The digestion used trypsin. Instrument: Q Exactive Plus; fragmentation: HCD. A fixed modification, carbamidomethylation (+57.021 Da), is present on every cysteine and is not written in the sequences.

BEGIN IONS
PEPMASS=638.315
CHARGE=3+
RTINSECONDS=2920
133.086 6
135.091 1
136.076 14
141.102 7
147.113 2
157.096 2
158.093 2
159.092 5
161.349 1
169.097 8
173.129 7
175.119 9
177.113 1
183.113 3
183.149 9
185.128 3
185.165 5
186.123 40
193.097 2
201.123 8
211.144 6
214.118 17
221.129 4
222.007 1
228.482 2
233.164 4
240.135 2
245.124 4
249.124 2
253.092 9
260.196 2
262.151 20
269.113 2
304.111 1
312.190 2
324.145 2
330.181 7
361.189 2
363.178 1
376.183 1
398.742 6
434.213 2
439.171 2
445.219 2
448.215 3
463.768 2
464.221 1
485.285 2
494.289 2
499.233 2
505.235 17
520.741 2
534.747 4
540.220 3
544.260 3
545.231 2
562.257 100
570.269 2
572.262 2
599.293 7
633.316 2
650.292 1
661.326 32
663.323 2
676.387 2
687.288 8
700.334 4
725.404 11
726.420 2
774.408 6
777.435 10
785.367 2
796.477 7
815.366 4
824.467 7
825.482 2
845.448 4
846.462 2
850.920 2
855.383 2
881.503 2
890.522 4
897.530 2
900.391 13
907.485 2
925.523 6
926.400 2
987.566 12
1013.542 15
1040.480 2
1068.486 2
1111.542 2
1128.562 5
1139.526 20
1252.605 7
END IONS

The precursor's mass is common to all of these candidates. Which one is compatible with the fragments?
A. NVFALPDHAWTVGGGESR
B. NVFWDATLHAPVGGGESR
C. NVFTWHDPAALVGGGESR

The peptide is NVFTWHDPAALVGGGESR (C).

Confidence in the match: 99%
Ions assigned: [(141.10, "int. PA-CO"), (157.10, "int. VG"), (158.09, "y1-NH3"), (159.09, "immonium W"), (169.10, "int. PA"), (175.12, "y1"), (185.13, "int. AL"), (186.12, "a2"), (214.12, "b2"), (221.13, "int. FT-CO"), (240.14, "int. PAA"), (245.12, "y2-NH3"), (249.12, "int. FT"), (253.09, "int. HD"), (262.15, "y2"), (324.15, "int. WH"), (361.19, "b3"), (439.17, "int. WHD"), (448.22, "y4"), (499.23, "b8²⁺"), (505.24, "y5"), (534.75, "b9²⁺"), (540.22, "int. TWHD"), (545.23, "y6-NH3"), (562.26, "y6"), (570.27, "b10²⁺"), (572.26, "int. FTWH"), (633.32, "y13²⁺"), (661.33, "y7"), (774.41, "y8"), (785.37, "b6"), (845.45, "y9"), (900.39, "b7"), (1013.54, "y11"), (1068.49, "b9"), (1111.54, "y12-NH3"), (1128.56, "y12"), (1139.53, "b10"), (1252.61, "b11")]